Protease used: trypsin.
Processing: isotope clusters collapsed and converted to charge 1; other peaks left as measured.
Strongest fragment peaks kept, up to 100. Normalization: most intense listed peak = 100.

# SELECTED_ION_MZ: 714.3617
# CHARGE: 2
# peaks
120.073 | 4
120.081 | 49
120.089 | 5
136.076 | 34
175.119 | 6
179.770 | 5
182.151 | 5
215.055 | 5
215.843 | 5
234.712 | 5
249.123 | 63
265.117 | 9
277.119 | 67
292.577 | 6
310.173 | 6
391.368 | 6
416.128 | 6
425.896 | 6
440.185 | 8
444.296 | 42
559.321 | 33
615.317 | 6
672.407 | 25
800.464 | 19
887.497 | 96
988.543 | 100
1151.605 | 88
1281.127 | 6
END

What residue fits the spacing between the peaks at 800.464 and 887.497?
The observed gap, 87.033, agrees with the residue mass of serine (S), 87.032.

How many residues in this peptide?
The peptide has 12 residues.

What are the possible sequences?
FEYTSQLDGVLR (confidence 99%)

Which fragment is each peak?
175.119: y1+
444.296: y4+
559.321: y5+
672.407: y6+
800.464: y7+
887.497: y8+
988.543: y9+
1151.605: y10+
277.119: b2+
440.185: b3+
249.123: a2+
265.117: internal YT
120.081: imm(F)
136.076: imm(Y)

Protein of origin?
Uncharacterized protein LOC113499599 (LOC113499599, A0A7E5W5F9, Trichoplusia ni), residues 342 to 353.

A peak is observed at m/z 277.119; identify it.
The peak at m/z 277.119 is assigned to b2+, which represents the first 2 residues (FE), charge 1+.

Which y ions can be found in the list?
y1, y4, y5, y6, y7, y8, y9 and y10.